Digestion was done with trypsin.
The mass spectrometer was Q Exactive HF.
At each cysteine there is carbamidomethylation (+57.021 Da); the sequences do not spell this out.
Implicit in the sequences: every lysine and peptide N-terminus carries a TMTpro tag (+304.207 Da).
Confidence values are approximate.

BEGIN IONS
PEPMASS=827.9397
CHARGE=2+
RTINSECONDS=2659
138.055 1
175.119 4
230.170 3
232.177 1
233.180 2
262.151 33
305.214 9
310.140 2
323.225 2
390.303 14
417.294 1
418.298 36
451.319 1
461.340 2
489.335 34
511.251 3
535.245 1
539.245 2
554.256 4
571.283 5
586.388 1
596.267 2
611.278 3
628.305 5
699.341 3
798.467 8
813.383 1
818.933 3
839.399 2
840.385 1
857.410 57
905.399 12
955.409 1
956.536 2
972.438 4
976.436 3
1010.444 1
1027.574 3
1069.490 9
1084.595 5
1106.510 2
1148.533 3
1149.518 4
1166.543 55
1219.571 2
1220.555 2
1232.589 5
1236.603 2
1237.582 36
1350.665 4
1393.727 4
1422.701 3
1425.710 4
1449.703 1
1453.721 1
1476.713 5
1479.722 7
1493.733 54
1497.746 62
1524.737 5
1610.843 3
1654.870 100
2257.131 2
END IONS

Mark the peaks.
1654.870: parent, 857.410: y9, 1166.543: y12, 418.298: b1, 1237.582: y13, 489.335: b2, 262.151: y2, 390.303: a1, 1069.490: y11, 305.214: whole tag, 798.467: b5, 571.283: y5, 628.305: y6, 1084.595: b9, 1149.518: y12-NH3, 554.256: y5-NH3, 1393.727: b12, 175.119: y1, 972.438: y10, 699.341: y7, 1148.533: y12-H2O, 611.278: y6-NH3, 1027.574: b8, 818.933: parent-H2O++, 956.536: b7, 310.140: PPD internal, 461.340: a2, 839.399: y9-H2O, 1219.571: y13-H2O, 539.245: PPDGTA internal, 1220.555: y13-NH3, 586.388: b3, 955.409: y10-NH3, 840.385: y9-NH3, 535.245: y11++

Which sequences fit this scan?
IAPPDGTAGPPDSR
Posterior probability: 99%

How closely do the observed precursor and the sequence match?
With a calculated m/z of 827.9396, the error comes to +0.1 ppm.

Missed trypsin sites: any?
Missed sites: 0.

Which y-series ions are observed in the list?
y1, y2, y5, y6, y7, y9, y10, y11, y12 and y13.